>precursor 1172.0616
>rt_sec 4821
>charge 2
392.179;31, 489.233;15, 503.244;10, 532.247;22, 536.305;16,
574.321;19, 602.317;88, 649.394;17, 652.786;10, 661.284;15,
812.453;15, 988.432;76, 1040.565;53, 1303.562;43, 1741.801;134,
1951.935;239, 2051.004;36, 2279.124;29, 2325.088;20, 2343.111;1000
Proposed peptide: YEVPIPLDLPAM[+15.9949]PETEENNR
Reliability: 0.90
Other possibilities: none
Mods: oxidation on M12
Monoisotopic mass: 2342.1100 Da
Explained intensity: 96%
Neutral mass: 2342.109 Da
Residues the ladder does not order: Y1-E2, P6-L7, D8-L9, P10-M12, P13-T15, E17-R20
Identified fragments:
392.179  b3
489.233  b4
532.247  y4
536.305  PIPLD internal
574.321  a5
602.317  b5
649.394  PIPLDL internal
661.284  y5
812.453  b7
988.432  y8
1040.565  b9
1303.562  y11
1741.801  y15
1951.935  y17
2051.004  y18
2343.111  precursor

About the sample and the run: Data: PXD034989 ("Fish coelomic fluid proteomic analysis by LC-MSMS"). Protein cleavage by trypsin. Note that the instrument was timsTOF Pro.